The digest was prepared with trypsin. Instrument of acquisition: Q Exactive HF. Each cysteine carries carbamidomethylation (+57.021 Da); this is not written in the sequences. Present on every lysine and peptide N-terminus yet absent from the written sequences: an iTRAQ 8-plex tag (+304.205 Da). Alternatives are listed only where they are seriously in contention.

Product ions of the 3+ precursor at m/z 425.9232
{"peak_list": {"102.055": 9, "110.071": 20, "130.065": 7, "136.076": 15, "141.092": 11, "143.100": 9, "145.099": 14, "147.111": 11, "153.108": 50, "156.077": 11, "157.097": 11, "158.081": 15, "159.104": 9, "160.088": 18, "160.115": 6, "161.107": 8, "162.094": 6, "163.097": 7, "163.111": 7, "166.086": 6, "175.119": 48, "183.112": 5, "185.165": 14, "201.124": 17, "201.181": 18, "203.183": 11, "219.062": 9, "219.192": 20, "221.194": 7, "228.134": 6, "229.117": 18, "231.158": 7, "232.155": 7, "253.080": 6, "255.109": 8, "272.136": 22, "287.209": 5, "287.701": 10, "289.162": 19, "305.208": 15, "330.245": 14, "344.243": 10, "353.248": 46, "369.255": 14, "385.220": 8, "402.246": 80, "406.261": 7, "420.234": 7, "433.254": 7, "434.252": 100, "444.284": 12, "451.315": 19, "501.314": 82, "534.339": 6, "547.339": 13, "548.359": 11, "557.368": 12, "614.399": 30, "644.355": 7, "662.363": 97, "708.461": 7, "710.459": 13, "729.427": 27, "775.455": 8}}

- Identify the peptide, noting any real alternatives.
  EIDIVINR (99%)

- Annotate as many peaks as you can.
  immonium E (102.055), y1 (175.119), int. ID-CO (201.124), int. IN (228.134), int. ID (229.117), y2-NH3 (272.136), y2 (289.162), y3-NH3 (385.220), y3 (402.246), a1 (406.261), b1 (434.252), y4 (501.314), b2 (547.339), y5 (614.399), b3-H2O (644.355), b3 (662.363), y6 (729.427), b4 (775.455)

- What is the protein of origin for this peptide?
  Deoxyribose-phosphate aldolase (C7M84_017474, A0A3R7LW04), residues 153 to 160.